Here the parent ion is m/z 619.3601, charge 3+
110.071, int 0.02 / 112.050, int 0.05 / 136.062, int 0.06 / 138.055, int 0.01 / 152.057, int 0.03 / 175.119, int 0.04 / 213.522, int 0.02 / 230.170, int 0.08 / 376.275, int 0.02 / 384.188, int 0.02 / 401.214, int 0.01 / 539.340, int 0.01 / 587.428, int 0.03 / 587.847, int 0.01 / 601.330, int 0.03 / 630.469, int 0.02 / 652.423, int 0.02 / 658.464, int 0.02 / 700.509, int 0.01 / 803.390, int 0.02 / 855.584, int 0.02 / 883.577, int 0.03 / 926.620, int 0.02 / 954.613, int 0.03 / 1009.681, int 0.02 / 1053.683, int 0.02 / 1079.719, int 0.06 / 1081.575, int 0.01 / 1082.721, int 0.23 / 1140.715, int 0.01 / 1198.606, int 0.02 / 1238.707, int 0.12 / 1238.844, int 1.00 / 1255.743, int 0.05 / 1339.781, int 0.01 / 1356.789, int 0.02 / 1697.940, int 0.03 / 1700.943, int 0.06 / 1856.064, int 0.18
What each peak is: 175.12 is y1, 401.21 is y3, 601.33 is y5, 803.39 is y7, 1198.61 is y11, 587.43 is b1, 658.46 is b2, 883.58 is b4, 954.61 is b5, 1053.68 is b6, 1140.72 is b7, 1255.74 is b8, 1356.79 is b9, 384.19 is y3-NH3, 1238.71 is b8-NH3, 630.47 is a2, 855.58 is a4, 926.62 is a5, 1856.06 is parent, 230.17 is intact tag
Assignment: (tmt)-K(tmt)APQAVSDTVPER (prob. 0.99)
PTMs: a TMT 6/10/11-plex tag on the N-terminus and a TMT 6/10/11-plex tag on K1
Elemental formula: C75[13C]8H140N20[15N]2O25
Calculated monoisotopic mass: 1855.0569 Da
Error: +0.8 ppm
Bond coverage: 10 of 12
Protein's organism: Homo sapiens

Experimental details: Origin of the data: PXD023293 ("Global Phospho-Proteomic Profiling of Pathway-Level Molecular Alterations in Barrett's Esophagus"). organism=Homo sapiens. Experimental condition: material: esophageal biopsy; multiplexed: Barrett's esophagus, paired adjacent normal and non-Barrett's control biopsies. enzyme=trypsin. Acquired on Q Exactive HF-X. The peak lists were processed by MaxQuant, which moves fragments of known charge to their 1+ m/z.